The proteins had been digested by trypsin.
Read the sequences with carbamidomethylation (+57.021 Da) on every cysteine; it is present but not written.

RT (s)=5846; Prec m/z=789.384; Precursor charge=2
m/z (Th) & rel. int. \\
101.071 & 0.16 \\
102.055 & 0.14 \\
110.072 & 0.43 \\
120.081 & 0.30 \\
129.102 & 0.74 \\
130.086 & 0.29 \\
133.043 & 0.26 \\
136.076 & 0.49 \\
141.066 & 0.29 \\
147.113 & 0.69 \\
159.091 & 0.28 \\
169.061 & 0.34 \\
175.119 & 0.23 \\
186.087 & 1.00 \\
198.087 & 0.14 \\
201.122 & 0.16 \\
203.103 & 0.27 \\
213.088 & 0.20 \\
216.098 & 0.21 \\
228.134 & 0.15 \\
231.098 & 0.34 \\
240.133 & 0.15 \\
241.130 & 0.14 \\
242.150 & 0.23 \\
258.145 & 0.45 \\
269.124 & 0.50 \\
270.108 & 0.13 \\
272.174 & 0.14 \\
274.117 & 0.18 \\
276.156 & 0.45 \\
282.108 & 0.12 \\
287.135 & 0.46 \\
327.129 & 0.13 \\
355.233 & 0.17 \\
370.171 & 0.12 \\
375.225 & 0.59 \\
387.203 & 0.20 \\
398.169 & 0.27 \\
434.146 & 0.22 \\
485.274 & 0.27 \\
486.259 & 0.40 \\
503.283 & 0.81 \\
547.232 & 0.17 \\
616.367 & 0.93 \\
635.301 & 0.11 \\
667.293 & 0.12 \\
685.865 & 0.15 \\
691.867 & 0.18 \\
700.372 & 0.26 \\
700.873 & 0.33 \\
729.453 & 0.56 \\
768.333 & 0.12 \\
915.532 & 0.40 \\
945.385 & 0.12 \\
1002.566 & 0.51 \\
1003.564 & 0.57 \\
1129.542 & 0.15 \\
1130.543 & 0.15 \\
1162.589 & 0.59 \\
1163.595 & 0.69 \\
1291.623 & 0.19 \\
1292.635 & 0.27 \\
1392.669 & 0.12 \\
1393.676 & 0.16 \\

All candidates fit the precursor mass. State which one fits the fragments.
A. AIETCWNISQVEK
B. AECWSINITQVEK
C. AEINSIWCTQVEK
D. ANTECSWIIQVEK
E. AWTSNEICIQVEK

Best fit: D
Matched fragment ions of the b and y series: 4 for A, 4 for B, 4 for C, 13 for D and 5 for E.

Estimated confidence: 99%
What each peak is: 101.071 is Q immonium | 102.055 is E immonium | 129.102 is y1-H2O | 130.086 is y1-NH3 | 133.043 is C(cam) immonium | 147.113 is y1 | 159.091 is W immonium | 169.061 is b2-NH3 | 186.087 is b2 | 198.087 is int(NT-H2O) | 203.103 is int(TE-CO) | 213.088 is int(TE-H2O) | 216.098 is int(NT) | 228.134 is int(QV) | 231.098 is int(TE) | 242.150 is int(IQ) | 258.145 is y2-H2O | 269.124 is b3-H2O | 270.108 is b3-NH3 | 274.117 is int(SW) | 276.156 is y2 | 287.135 is b3 | 355.233 is int(IIQ) | 375.225 is y3 | 387.203 is int(SWI) | 398.169 is b4-H2O | 485.274 is y4-H2O | 486.259 is y4-NH3 | 503.283 is y4 | 547.232 is int(CSWI) | 616.367 is y5 | 729.453 is y6 | 915.532 is y7 | 945.385 is b8-NH3 | 1002.566 is y8 | 1003.564 is y8 isotope | 1162.589 is y9 | 1163.595 is y9 isotope | 1291.623 is y10 | 1292.635 is y10 isotope | 1392.669 is y11 | 1393.676 is y11 isotope